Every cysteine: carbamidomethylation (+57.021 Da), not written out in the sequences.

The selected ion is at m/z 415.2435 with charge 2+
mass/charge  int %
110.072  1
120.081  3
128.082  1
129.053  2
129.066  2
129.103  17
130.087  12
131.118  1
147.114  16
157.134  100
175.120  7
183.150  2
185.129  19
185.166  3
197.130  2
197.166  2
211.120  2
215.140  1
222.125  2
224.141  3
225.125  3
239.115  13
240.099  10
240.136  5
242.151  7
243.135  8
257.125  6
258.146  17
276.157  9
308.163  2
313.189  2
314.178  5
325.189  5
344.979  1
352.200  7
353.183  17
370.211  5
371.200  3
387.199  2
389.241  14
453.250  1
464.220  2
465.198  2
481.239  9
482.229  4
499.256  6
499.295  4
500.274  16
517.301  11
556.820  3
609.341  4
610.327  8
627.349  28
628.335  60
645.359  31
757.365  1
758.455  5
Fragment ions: 129.103 (y(1)-H2O) | 130.087 (y(1)-NH3) | 147.114 (y(1)) | 157.134 (a(2)) | 185.129 (b(2)) | 215.140 (int. LE-CO) | 225.125 (int. LE-H2O) | 242.151 (int. LQ) | 243.135 (int. LE) | 257.125 (int. QQ) | 258.146 (y(2)-H2O) | 276.157 (y(2)) | 313.189 (b(3)) | 314.178 (y(5)-H2O++) | 370.211 (int. LQQ) | 389.241 (y(3)) | 499.256 (int. QQLE) | 499.295 (y(4)-H2O) | 500.274 (y(4)-NH3) | 517.301 (y(4)) | 627.349 (y(5)-H2O) | 628.335 (y(5)-NH3) | 645.359 (y(5))
What it could be:
  ALQQLEK (95%)
Modifications: none
Formula: C36H64N10O12
Calculated mass: 828.4705 Da
Precursor mass error: +2.3 ppm
Explained intensity: 75%
Bonds covered: 5 of 6
Taxon: Homo sapiens
Residues whose order the peaks leave open: A1-L2

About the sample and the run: The biological source of the sample is Homo sapiens. Peptides were produced with trypsin as the protease. Spectra were acquired by HCD fragmentation.